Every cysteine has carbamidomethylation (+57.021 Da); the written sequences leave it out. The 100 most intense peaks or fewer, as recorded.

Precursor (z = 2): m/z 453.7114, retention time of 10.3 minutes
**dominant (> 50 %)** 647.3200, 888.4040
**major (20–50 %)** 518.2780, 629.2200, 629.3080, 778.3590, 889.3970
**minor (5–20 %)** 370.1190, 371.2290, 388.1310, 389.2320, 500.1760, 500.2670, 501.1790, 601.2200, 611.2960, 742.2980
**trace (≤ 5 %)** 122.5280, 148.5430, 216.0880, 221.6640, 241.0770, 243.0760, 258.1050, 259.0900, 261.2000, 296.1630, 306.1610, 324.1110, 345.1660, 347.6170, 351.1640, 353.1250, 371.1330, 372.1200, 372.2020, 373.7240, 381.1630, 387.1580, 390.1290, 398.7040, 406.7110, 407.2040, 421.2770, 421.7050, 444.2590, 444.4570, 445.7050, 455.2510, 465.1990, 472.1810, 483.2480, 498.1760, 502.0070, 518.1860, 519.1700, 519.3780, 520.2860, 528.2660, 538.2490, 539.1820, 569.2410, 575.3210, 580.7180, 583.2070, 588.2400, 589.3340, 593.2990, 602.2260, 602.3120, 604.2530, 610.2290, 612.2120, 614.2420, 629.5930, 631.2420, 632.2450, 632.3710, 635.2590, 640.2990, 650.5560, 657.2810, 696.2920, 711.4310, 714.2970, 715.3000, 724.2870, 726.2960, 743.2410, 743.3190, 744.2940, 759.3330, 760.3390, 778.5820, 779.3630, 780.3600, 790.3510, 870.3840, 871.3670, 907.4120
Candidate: QMEEELK, near certain
PTMs: none
Molecular formula: C37H63N9O15S
Share of listed intensity explained: 62%
Bonds covered: 4 of 6
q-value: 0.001
Source protein: AMP-activated protein kinase glycogen-binding domain-containing protein (PDIGIT_LOCUS15635, A0A9W4USU9)
Residues: 544-550
Order not fixed by the main ion series: E5-K7
Labelled peaks: 243.08 b2-NH3; 259.09 internal-EE; 370.12 internal-EEE-H2O; 371.13 b3-H2O; 371.23 y3-H2O; 372.12 b3-NH3; 388.13 internal-EEE; 389.23 y3; 390.13 internal-MEE; 500.18 b4-H2O; 500.27 y4-H2O; 518.19 b4; 518.28 y4; 519.17 internal-MEEE; 629.22 b5-H2O; 629.31 y5-H2O; 647.32 y5; 742.30 b6-H2O; 778.36 y6; 779.36 y6 isotope; 780.36 y6 2nd isotope

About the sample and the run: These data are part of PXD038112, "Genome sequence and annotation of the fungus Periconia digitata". Organism of origin: Periconia digitata. Conditions of this sample: strain: Y3 (CNCM I-4278); material: mycelium. Digestion protease: trypsin. Spectra were acquired on timsTOF Pro.